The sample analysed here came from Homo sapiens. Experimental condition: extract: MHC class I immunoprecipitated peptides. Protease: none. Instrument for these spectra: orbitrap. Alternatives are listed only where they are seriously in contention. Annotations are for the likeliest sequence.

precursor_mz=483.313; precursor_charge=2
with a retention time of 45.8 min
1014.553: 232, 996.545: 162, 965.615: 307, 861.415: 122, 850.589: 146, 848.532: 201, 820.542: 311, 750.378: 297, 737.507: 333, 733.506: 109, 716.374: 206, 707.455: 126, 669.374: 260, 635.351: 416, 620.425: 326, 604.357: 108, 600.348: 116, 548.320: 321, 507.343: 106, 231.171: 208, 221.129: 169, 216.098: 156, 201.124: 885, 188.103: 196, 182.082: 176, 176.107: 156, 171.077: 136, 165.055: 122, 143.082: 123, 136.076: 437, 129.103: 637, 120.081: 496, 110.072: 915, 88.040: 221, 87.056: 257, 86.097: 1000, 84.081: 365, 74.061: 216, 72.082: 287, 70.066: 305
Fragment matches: y2 (231.171), y6 (737.507), y7 (850.589), b7 (848.532), b5-H2O (604.357), a1 (88.040), a2 (201.124), a7 (820.542), precursor (965.615), int. IKKH (507.343), V immonium (72.082), K-NH3 immonium (84.081), L/I immonium (86.097), H immonium (110.072)
Likeliest peptide: DIKKHLLV
ID confidence: fairly high
PTMs: none
Molecular formula: C45H80N12O11
Intensity explained: 46%
Bond coverage: 4 of 7
Source protein: ATP-citrate synthase (ACLY, P53396)
Location: 164-171
Stretches of unproven order: K3-L6